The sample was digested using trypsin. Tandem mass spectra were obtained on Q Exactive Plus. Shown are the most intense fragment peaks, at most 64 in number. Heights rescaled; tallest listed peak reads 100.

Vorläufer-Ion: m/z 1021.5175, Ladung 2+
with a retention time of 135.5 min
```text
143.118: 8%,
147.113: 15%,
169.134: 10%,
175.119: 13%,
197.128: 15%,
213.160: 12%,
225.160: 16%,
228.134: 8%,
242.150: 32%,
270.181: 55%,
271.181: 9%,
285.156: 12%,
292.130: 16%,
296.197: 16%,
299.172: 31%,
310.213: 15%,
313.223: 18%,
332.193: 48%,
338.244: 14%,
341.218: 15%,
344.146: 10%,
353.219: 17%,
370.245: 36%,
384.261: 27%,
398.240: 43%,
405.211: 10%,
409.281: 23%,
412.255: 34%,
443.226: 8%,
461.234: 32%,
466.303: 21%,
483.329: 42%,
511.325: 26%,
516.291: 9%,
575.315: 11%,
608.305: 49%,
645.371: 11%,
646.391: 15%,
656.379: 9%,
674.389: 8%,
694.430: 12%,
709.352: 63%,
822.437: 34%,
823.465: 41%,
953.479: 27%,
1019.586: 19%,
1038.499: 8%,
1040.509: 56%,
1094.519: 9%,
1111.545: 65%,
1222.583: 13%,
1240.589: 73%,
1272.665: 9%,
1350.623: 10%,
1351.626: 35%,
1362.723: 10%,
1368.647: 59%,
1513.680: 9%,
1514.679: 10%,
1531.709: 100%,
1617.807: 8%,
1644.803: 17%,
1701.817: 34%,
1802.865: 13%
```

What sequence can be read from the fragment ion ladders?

Converting the precursor at m/z 1021.5175 (2+) to neutral mass gives 2041.020 Da.

Reading from the C-terminal end, the y series starts at water plus a proton (19.018):
y1 147.113: +128.095 = K
y3 332.193: +185.080 = maybe A + N, or G + Q; order not shown
y4 461.234: +129.041 = E
y5 608.305: +147.071 = F
y6 709.352: +101.047 = T
y7 822.437: +113.085 = L/I
y8 953.479: +131.042 = M
y9 1040.509: +87.030 = S
y10 1111.545: +71.036 = A
y11 1240.589: +129.044 = E
y12 1368.647: +128.058 = Q
y13 1531.709: +163.062 = Y
y14 1644.803: +113.094 = L/I
y15 1701.817: +57.014 = G
From: last y ion; to: whole peptide (MH+); difference: 340.21 = a gap, not read here

b series from the N-terminal end, starting value H+ (1.007):
b ion 270.181: +269.174 = maybe L/I + R; order not shown
b ion 341.218: +71.037 = A
b ion 398.240: +57.022 = G
b ion 511.325: +113.085 = L/I
b ion 674.389: +163.064 = Y

Sequence with mass gaps: <gap 269.174>AGLYQEASMLTFE<gap 185.080>K. Each L may be isoleucine.

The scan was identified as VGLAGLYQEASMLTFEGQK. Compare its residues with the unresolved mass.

269.174 = VGL (calculated 269.174)
185.080 = GQ (calculated 185.080)
Its calculated mass is 2041.019 Da, and the precursor gives 2041.020.

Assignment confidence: high, 99%
Fragment assignments: 1531.709 [y13], 1240.589 [y11], 1111.545 [y10], 709.352 [y6], 1368.647 [y12], 1040.509 [y9], 270.181 [b3], 608.305 [y5], 332.193 [y3], 398.240 [b5], 483.329 [a6], 370.245 [a5], 1351.626 [y12-17], 822.437 [y7], 1701.817 [y15], 242.150 [internal GLA], 461.234 [y4], 299.172 [internal GLAG], 953.479 [y8], 511.325 [b6], 313.223 [a4], 1644.803 [y14], 292.130 [internal YQ], 341.218 [b4], 147.113 [y1], 646.391 [a7], 1222.583 [y11-18], 405.211 [internal LYQ], 1514.679 [y13-17], 1094.519 [y10-17], 656.379 [b7-18], 674.389 [b7], 443.226 [y4-18]